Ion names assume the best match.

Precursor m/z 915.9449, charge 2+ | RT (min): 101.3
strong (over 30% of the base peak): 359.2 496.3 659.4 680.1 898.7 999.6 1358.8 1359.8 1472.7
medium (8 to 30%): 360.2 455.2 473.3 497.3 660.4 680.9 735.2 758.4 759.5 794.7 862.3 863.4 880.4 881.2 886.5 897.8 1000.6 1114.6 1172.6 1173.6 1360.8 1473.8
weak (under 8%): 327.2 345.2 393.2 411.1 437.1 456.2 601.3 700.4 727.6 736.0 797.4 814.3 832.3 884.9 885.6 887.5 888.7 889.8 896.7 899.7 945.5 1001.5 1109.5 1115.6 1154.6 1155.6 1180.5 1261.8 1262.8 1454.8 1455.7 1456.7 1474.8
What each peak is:
m/z 327.2: b3-H2O
m/z 345.2: b3
m/z 359.2: y3
m/z 360.2: y3 isotope
m/z 455.2: b4-H2O
m/z 473.3: b4
m/z 496.3: y4
m/z 497.3: y4 isotope
m/z 659.4: y5
m/z 660.4: y5 isotope
m/z 680.1: y11 2+
m/z 700.4: b6-NH3
m/z 758.4: y6
m/z 759.5: y6 isotope
m/z 794.7: y13 2+
m/z 814.3: b7-H2O
m/z 832.3: b7
m/z 886.5: y7
m/z 887.5: y7 isotope
m/z 945.5: b8
m/z 999.6: y8
m/z 1000.6: y8 isotope
m/z 1114.6: y9
m/z 1115.6: y9 isotope
m/z 1154.6: b10-H2O
m/z 1155.6: b10-NH3
m/z 1172.6: b10
m/z 1173.6: b10 isotope
m/z 1261.8: y10
m/z 1262.8: y10 isotope
m/z 1358.8: y11
m/z 1359.8: y11 isotope
m/z 1454.8: b12-H2O
m/z 1455.7: b12-NH3
m/z 1456.7: b12-NH3 isotope
m/z 1472.7: b12
m/z 1473.8: b12 isotope
Best candidate: [+27.9949]-TNTQPFDLQVYHPSR
Certainty: 80%
Other possibilities: T[+27.9949]NTQPFDLQVYHPSR (5%); anything else (15%)
Localization is not certain.
Organism: Homo sapiens

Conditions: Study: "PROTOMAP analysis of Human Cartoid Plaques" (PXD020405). Sample species: Homo sapiens. The sample: material: carotid atherosclerotic plaque tissue; clinical group: carotid atherosclerosis; method: SDS-PAGE in-gel tryptic digest, label-free LC-MS/MS; fraction: gel band 1. The digest was prepared with trypsin. Peptides were fragmented with CID. The fragment scans are low resolution (about ±0.5 m/z).